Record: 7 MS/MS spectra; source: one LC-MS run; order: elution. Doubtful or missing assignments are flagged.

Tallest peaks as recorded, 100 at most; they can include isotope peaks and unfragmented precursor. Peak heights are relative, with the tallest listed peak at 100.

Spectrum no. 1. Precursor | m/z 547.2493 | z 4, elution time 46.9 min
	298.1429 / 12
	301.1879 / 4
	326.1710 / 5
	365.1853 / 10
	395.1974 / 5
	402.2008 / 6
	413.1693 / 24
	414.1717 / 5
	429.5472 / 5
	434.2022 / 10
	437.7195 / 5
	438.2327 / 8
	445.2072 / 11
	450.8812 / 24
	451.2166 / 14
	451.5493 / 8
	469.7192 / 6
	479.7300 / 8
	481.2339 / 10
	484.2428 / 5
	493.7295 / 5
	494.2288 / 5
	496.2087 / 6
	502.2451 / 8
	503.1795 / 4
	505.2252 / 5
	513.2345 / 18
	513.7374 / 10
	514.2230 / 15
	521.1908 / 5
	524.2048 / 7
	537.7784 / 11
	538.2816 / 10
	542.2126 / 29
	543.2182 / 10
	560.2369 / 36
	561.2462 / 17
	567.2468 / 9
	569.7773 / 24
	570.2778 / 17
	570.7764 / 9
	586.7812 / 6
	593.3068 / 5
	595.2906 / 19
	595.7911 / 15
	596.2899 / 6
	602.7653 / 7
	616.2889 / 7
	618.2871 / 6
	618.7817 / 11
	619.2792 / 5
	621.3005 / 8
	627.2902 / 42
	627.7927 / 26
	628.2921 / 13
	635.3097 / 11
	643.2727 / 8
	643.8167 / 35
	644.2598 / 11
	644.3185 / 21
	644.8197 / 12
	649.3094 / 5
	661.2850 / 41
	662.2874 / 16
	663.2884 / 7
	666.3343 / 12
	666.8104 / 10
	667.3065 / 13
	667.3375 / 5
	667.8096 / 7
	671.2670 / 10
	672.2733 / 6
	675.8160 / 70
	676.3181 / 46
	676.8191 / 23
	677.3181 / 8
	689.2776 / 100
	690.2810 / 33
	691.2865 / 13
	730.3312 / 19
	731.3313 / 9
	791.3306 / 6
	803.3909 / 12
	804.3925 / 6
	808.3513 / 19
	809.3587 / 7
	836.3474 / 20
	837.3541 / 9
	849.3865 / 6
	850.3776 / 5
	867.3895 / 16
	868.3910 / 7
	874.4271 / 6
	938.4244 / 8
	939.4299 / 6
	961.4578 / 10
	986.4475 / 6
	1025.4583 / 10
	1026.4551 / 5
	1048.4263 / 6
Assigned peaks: 365.19: y3 +M[Oxidation]AK, 502.25: y4 +H, 616.29: y5 +N, 730.33: y6 +N, 867.39: y7 +H, 434.20: y7^2, 938.42: y8 +A, 469.72: y8^2, 1025.46: y9 +S, 513.23: y9^2, 569.78: y10^2 +L, 627.29: y11^2 +D, 675.82: y12^2 +P, 450.88: y12^3, 445.21: b4, 560.24: b5 +D, 689.28: b6 +E, 836.35: b7 +F, 1048.43: b9 +PD, 301.19: y3-64, 666.33: y6-64, 803.39: y7-64, 402.20: y7-64^2, 874.43: y8-64, 437.72: y8-64^2, 961.46: y9-64, 481.23: y9-64^2, 537.78: y10-64^2, 595.29: y11-64^2, 618.29: y11-18^2, 618.78: y11-17^2, 643.82: y12-64^2, 666.81: y12-18^2, 667.31: y12-17^2, 671.27: b6-18, 661.29: a6, 808.35: a7, 298.14: int(PAE), 326.17: int(PDL), 413.17: int(PAED), 484.24: int(PDLSA), 521.19: int(EDEF), 542.21: int(PAEDE), 621.30: int(PDLSAH), 414.17: int(PAED) isotope, 451.22: y12^3 isotope, 451.55: y12^3 2nd isotope, 513.74: y9^2 isotope, 538.28: y10-64^2 isotope, 543.22: int(PAEDE) isotope, 570.28: y10^2 isotope, 570.78: y10^2 2nd isotope, 595.79: y11-64^2 isotope, 596.29: y11-64^2 2nd isotope, 619.28: y11-17^2 isotope, 627.79: y11^2 isotope, 628.29: y11^2 2nd isotope, 644.32: y12-64^2 isotope, 644.82: y12-64^2 2nd isotope, 662.29: a6 isotope, 663.29: a6 2nd isotope, 667.34: y6-64 isotope, 667.81: y12-17^2 isotope, 672.27: b6-18 isotope, 676.32: y12^2 isotope, 676.82: y12^2 2nd isotope, 677.32: y12^2 3rd isotope, 690.28: b6 isotope, 691.29: b6 2nd isotope, 731.33: y6 isotope, 804.39: y7-64 isotope, 809.36: a7 isotope, 837.35: b7 isotope, 868.39: y7 isotope, 939.43: y8 isotope, 1026.46: y9 isotope
Top hit: FPAEDEFPDLSAHNNHM[Oxidation]AK (98%)

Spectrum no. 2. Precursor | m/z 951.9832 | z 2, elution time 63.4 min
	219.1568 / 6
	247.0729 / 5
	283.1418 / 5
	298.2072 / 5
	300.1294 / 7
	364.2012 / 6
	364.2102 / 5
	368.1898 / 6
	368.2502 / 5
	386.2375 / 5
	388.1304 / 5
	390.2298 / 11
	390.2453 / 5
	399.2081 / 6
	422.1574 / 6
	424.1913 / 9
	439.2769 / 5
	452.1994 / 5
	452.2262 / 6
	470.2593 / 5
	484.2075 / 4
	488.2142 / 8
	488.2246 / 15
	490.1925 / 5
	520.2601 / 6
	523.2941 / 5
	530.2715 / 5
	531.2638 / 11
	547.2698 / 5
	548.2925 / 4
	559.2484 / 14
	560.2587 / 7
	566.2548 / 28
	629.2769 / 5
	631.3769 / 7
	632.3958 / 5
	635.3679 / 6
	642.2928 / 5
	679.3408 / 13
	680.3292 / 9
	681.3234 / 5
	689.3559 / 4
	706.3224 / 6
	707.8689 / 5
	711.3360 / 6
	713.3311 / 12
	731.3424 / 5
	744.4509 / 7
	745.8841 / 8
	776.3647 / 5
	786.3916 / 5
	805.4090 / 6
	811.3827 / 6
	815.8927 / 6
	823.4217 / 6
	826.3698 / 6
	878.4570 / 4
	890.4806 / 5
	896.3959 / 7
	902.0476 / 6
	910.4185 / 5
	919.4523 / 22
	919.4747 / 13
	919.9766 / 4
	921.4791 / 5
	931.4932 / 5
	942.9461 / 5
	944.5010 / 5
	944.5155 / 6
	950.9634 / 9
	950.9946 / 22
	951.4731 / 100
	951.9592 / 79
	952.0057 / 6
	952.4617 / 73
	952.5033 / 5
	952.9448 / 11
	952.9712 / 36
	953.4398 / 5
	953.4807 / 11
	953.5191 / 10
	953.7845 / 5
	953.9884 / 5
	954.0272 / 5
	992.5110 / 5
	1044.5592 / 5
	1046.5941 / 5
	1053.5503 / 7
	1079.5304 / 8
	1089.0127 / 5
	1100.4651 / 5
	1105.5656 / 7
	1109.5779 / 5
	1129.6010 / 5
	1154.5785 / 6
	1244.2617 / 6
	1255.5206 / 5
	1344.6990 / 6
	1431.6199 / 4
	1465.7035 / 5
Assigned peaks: -
Top hit: unassigned

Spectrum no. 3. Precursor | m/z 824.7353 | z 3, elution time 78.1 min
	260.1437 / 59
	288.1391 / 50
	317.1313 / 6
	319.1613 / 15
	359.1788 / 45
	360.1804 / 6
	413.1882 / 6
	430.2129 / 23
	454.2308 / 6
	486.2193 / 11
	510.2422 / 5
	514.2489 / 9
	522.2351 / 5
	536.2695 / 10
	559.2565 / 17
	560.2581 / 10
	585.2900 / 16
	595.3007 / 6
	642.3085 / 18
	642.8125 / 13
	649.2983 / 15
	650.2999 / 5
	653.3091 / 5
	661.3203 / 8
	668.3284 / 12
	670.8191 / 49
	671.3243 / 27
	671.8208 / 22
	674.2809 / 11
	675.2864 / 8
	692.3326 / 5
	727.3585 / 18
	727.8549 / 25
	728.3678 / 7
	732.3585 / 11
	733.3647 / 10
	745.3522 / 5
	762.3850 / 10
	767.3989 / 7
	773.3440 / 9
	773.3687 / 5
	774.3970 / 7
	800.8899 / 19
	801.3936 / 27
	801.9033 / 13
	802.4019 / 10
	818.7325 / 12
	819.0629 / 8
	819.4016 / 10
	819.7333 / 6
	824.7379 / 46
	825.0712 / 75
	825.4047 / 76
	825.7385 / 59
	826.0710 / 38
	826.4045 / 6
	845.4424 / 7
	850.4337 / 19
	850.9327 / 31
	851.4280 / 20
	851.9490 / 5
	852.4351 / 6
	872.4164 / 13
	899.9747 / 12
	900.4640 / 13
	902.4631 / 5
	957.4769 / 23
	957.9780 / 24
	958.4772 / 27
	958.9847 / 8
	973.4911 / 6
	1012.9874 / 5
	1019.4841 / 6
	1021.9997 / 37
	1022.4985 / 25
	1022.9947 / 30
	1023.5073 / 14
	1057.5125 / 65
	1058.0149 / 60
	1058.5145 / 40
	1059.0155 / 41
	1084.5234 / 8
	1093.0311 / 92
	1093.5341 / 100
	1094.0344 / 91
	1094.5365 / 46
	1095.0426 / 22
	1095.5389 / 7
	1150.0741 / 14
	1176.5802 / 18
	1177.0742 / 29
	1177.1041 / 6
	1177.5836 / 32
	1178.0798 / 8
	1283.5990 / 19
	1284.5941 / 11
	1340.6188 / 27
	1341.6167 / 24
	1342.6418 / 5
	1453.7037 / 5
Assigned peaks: 319.16: y3 +GDK, 649.30: y6 +QAM, 762.39: y7 +I, 536.27: y10^2 +THA, 1283.60: y12 +PD, 642.31: y12^2, 1340.62: y13 +G, 670.82: y13^2, 1453.70: y14 +I, 727.36: y14^2, 800.89: y15^2 +F, 850.43: y16^2 +V, 899.97: y17^2 +V, 957.48: y18^2 +D, 1022.00: y19^2 +E, 1057.51: y20^2 +A, 1093.03: y21^2 +A, 288.14: b2 +C[Propionamide]L, 359.18: b3 +A, 430.21: b4 +A, 559.26: b5 +E, 674.28: b6 +D, 773.34: b7 +V, 872.42: b8 +V, 1019.48: b9 +F, 745.35: y7-17, 1012.99: y19-18^2, 1084.52: y21-17^2, 260.14: a2, 818.73: p-18^3, 824.74: p^3, 360.18: b3 isotope, 560.26: b5 isotope, 642.81: y12^2 isotope, 650.30: y6 isotope, 671.32: y13^2 isotope, 671.82: y13^2 2nd isotope, 675.29: b6 isotope, 727.85: y14^2 isotope, 801.39: y15^2 isotope, 819.06: p-18^3 isotope, 819.40: p-18^3 2nd isotope, 819.73: p-18^3 3rd isotope, 825.07: p^3 isotope, 825.40: p^3 2nd isotope, 825.74: p^3 3rd isotope, 850.93: y16^2 isotope, 851.43: y16^2 2nd isotope, 957.98: y18^2 isotope, 958.48: y18^2 2nd isotope, 958.98: y18^2 3rd isotope, 1022.50: y19^2 isotope, 1022.99: y19^2 2nd isotope, 1058.01: y20^2 isotope, 1058.51: y20^2 2nd isotope, 1059.02: y20^2 3rd isotope, 1093.53: y21^2 isotope, 1094.03: y21^2 2nd isotope, 1094.54: y21^2 3rd isotope, 1284.59: y12 isotope, 1341.62: y13 isotope
Top hit: C[Propionamide]LAAEDVVFIGPDTHAIQAMGDK (99%)

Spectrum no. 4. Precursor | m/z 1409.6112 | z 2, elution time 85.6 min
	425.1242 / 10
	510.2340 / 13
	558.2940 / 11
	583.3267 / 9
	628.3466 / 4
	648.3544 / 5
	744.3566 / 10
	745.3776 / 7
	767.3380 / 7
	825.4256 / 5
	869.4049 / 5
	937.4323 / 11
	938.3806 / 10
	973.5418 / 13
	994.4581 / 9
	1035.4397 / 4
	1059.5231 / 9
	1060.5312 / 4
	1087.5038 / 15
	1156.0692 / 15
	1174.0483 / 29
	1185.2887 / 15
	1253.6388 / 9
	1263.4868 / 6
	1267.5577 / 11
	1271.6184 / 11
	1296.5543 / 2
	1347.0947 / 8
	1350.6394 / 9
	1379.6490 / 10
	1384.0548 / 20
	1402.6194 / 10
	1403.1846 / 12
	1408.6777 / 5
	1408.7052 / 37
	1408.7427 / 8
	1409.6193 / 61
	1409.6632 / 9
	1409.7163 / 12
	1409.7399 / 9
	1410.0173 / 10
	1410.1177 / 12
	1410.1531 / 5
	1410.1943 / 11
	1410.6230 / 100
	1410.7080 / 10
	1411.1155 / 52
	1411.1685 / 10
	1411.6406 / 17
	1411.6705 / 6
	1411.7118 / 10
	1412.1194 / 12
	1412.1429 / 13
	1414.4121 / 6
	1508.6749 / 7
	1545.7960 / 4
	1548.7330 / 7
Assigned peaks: 767.34: y6, 994.46: y9 +GAV, 937.43: b8, 1409.62: p^2
Top hit: YDATMIEINPMVEDSDGAVLC[Propionamide]M[Oxidation]DAK (35%); alternatively YDATMIEINPM[Oxidation]VEDSDGAVLC[Propionamide]MDAK (20%); alternatively something unlisted (45%)
The doubt is over which residue is modified.

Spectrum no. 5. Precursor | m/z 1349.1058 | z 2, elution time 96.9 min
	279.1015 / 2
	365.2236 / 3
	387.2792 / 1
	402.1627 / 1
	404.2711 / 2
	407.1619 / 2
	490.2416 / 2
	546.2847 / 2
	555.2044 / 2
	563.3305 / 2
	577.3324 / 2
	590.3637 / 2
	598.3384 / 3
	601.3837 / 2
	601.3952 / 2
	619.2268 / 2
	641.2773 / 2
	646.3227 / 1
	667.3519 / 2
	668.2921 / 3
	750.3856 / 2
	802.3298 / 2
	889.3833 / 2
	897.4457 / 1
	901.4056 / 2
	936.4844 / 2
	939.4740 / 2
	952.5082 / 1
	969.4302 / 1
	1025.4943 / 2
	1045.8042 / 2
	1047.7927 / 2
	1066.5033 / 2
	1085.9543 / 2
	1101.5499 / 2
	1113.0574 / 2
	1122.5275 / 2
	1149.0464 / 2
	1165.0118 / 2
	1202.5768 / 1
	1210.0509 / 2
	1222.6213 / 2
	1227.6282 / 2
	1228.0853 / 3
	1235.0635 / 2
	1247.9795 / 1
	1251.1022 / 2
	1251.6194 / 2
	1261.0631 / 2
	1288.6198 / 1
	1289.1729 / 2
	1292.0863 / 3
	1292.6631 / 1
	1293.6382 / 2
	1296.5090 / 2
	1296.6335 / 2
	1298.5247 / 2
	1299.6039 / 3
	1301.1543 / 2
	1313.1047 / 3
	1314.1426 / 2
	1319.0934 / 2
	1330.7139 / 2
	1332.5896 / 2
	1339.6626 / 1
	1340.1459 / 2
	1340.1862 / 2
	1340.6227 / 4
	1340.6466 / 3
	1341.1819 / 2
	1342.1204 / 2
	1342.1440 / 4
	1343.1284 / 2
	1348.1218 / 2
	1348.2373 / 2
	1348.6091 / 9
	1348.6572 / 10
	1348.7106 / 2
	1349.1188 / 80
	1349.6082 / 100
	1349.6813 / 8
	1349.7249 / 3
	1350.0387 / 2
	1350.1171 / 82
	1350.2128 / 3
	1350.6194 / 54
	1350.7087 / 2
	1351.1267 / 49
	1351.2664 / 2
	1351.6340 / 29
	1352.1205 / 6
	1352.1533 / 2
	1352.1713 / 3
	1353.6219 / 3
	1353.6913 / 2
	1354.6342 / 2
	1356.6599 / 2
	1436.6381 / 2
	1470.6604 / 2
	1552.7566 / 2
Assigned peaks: 646.32: y5, 969.43: y8 +GEH, 1292.66: y11 +PLI, 1210.05: y20^2, 279.10: b2 +DY, 668.29: b5 +IFE, 402.16: y3-17
Top hit: DYIFEVMDC[Propionamide]SMPLIGEHQVEDR (90%)

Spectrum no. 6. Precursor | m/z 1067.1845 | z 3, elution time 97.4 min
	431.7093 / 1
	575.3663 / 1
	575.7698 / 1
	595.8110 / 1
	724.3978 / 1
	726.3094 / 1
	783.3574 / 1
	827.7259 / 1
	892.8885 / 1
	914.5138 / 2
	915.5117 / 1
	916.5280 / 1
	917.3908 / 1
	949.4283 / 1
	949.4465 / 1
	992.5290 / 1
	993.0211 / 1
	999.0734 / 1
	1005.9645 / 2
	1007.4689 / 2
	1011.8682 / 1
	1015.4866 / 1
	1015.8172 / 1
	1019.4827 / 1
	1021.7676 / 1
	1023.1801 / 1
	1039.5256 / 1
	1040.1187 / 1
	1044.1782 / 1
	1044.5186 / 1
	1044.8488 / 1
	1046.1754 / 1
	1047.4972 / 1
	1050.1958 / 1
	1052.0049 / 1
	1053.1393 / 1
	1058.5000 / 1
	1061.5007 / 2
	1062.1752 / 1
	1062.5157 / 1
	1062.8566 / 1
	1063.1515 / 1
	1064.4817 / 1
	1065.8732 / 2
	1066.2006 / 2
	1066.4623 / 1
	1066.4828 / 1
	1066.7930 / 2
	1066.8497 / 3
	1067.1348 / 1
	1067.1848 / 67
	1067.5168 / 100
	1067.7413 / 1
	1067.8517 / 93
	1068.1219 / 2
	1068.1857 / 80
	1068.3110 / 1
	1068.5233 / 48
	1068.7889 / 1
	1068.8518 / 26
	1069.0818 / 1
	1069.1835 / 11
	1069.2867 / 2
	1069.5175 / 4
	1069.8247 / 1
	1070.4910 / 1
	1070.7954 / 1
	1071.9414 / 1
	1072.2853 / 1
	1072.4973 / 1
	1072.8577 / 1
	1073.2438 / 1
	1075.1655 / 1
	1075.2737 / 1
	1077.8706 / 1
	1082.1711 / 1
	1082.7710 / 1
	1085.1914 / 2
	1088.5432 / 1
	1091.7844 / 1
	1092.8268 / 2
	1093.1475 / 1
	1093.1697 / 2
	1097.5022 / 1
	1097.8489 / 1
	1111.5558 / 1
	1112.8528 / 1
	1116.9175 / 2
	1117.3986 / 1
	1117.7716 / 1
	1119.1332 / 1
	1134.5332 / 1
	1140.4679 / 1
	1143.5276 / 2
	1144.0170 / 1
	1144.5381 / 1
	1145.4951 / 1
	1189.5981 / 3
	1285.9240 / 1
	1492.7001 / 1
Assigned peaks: 914.51: y9, 1088.54: y10 +C[Propionamide], 1189.60: y11 +T, 1492.70: y25^2, 726.31: b11^2, 892.89: b14^2 +LGY, 949.43: b15^2 +I, 1005.96: b16^2 +L, 1143.53: b18^2 +TC[Propionamide], 1047.50: b17-18^2, 1134.53: b18-18^2, 1061.50: p-17^3, 1067.18: p^3, 915.51: y9 isotope, 1067.52: p^3 isotope, 1067.85: p^3 2nd isotope, 1068.19: p^3 3rd isotope
Top hit: SKDYEFM[Oxidation]WNPHLGYILTC[Propionamide]PSNLGTGLR (90%)

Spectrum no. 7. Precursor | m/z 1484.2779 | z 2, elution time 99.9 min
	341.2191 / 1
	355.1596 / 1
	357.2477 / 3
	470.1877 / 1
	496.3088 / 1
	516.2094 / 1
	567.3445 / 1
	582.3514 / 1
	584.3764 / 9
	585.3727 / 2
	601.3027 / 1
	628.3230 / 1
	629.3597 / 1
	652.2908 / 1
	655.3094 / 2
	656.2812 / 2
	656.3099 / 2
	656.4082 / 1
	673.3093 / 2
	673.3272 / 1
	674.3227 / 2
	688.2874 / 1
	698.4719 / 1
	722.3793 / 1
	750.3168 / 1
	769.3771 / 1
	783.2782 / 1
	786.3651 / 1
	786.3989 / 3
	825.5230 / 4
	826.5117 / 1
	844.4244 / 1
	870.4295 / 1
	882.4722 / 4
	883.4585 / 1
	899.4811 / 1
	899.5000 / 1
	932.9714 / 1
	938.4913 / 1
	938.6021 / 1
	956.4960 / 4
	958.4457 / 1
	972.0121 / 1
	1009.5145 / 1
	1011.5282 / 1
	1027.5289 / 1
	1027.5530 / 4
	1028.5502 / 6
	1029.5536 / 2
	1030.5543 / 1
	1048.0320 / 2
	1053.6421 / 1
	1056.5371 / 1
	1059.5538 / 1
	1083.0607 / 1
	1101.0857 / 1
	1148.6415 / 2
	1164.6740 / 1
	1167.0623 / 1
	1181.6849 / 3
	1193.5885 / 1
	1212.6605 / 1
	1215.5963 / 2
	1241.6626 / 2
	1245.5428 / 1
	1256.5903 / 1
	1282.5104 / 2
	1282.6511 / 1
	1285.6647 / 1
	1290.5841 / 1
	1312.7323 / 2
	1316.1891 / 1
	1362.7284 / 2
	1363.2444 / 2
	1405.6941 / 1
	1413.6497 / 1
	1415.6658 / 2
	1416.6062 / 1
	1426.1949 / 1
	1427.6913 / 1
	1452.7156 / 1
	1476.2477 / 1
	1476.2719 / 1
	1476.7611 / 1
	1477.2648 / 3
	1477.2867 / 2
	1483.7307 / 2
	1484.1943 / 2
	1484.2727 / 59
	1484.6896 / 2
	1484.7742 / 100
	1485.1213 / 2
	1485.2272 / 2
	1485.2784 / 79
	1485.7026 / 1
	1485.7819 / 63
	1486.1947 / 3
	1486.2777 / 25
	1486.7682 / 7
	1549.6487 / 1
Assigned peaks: 357.25: y3 +LPK, 584.38: y5 +QV, 825.52: y8 +GAI, 938.60: y9 +I, 1181.68: y11 +EN, 1312.73: y12 +M, 1362.73: y27^2, 673.31: b7, 786.40: b8 +L, 899.48: b9 +L, 956.50: b10 +G, 1027.55: b11 +A, 567.34: y5-17, 1164.67: y11-17, 1083.06: y21-17^2, 470.19: b5-17, 655.31: b7-18, 656.28: b7-17, 769.38: b8-17, 938.49: b10-18, 1009.51: b11-18, 1484.27: p^2, 341.22: int(IQV), 1484.77: p^2 isotope, 1485.28: p^2 2nd isotope, 1485.78: p^2 3rd isotope
Top hit: NEGVSSVLLGASNADQLMENIGAIQVLPK (99%)

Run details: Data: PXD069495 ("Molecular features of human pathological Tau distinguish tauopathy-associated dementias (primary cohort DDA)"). organism=Homo sapiens. Conditions of this sample: material: cerebral cortex; clinical group: chronic traumatic encephalopathy; extract: sarkosyl-insoluble fraction. The peptides come from proteins digested with trypsin. The measurements were made on timsTOF Pro.